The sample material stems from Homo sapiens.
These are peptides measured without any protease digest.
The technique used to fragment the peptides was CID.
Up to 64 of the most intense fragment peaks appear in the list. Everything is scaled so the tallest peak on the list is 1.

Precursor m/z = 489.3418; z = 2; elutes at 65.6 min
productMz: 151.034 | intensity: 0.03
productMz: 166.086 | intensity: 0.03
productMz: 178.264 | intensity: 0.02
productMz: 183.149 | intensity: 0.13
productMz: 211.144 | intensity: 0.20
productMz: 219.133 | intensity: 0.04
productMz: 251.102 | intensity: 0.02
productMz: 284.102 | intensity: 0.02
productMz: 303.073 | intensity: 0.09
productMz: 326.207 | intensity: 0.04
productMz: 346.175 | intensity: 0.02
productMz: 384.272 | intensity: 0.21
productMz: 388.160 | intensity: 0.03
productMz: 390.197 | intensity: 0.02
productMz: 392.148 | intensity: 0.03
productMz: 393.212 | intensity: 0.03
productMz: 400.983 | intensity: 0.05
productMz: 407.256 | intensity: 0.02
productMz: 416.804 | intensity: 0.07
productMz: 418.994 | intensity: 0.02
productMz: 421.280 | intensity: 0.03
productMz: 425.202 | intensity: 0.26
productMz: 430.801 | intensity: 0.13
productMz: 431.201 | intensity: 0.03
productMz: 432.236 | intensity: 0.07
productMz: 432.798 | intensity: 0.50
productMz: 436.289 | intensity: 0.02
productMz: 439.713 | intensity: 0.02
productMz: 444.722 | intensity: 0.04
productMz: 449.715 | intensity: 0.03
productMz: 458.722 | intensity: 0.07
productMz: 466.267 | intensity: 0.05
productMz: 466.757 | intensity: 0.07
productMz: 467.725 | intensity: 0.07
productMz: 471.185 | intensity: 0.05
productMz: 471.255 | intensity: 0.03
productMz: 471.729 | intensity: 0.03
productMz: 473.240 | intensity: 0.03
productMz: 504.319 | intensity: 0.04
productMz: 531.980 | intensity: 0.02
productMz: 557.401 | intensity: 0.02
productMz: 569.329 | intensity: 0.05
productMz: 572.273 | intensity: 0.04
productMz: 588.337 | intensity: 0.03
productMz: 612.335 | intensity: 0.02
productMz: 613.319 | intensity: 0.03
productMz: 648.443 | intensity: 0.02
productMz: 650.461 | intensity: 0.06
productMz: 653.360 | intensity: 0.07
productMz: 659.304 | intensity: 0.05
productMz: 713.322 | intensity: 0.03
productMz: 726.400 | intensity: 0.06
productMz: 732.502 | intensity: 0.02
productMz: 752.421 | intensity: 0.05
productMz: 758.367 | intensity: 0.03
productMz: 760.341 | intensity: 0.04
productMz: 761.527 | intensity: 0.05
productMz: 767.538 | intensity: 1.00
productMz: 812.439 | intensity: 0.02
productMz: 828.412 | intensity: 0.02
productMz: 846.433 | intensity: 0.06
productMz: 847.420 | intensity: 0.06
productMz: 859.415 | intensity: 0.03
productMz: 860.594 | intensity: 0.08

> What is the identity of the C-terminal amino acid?
V, valine.

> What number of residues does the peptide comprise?
Residue count: 9.

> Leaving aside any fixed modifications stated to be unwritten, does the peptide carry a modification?
No modification to report.

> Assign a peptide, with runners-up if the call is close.
LPPIKVLVV
Assignment confidence: 0.99

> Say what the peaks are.
mz,ion
557.40,y5+
767.54,y7+
384.27,y7++
432.80,y8++
211.14,b2+
421.28,b4+
648.44,b6+
761.53,b7+
860.59,b8+
430.80,b8++
183.15,a2+
436.29,internal-PPIK
650.46,internal-PIKVLV

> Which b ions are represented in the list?
b2, b4, b6, b7 and b8.